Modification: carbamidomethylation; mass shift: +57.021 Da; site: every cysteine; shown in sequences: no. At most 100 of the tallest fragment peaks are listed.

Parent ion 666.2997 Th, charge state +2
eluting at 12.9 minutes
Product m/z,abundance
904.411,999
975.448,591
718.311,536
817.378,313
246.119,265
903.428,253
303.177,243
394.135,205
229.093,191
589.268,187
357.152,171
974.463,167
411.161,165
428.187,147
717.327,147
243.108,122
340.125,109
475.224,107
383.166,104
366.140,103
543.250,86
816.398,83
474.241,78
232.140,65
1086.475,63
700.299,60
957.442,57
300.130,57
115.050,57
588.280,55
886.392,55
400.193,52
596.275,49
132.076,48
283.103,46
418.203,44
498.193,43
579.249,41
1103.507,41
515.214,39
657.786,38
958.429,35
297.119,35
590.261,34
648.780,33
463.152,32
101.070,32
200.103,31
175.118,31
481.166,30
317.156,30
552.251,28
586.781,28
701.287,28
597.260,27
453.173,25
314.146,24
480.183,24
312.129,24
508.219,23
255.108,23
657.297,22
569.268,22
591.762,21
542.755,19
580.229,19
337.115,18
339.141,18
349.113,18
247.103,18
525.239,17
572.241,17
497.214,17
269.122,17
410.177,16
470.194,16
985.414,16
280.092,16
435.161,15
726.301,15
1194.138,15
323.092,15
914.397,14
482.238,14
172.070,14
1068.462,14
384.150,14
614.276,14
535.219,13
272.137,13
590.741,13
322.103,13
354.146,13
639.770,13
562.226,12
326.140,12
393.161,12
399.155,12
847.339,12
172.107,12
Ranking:
1) GGNQASVENGN[Deamidated]AGR 95%
Mods: deamidation on N11
Calculated monoisotopic mass: 1330.5862 Da
Error: -1.0 ppm
Organism: Homo sapiens
Peak assignments: 101.070 Imm-Q, 115.050 b2, 172.070 GN internal, 172.107 QA-CO internal, 175.118 y1, 200.103 QA internal, 229.093 b3, 232.140 y2, 243.108 NQ internal, 300.130 GNQ internal, 303.177 y3, 314.146 NQA internal, 339.141 b4-H2O, 340.125 b4-NH3, 357.152 b4, 400.193 y4-H2O, 410.177 b5-H2O, 411.161 b5-NH3, 418.203 y4, 428.187 b5, 475.224 y5, 497.214 b6-H2O, 498.193 b6-NH3, 515.214 b6, 543.250 y11-H2O++, 552.251 y11++, 572.241 y6-NH3, 589.268 y6, 596.275 b7-H2O, 597.260 b7-NH3, 657.297 precursor-H2O++, 657.786 precursor-NH3++, 700.299 y7-H2O, 701.287 y7-NH3, 718.311 y7, 726.301 b8-NH3, 817.378 y8, 886.392 y9-H2O, 904.411 y9, 914.397 b10, 957.442 y10-H2O, 958.429 y10-NH3, 975.448 y10, 1086.475 y11-NH3, 1103.507 y11

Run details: Species: Homo sapiens. Proteins were cut into peptides with trypsin. The technique used to fragment the peptides was HCD.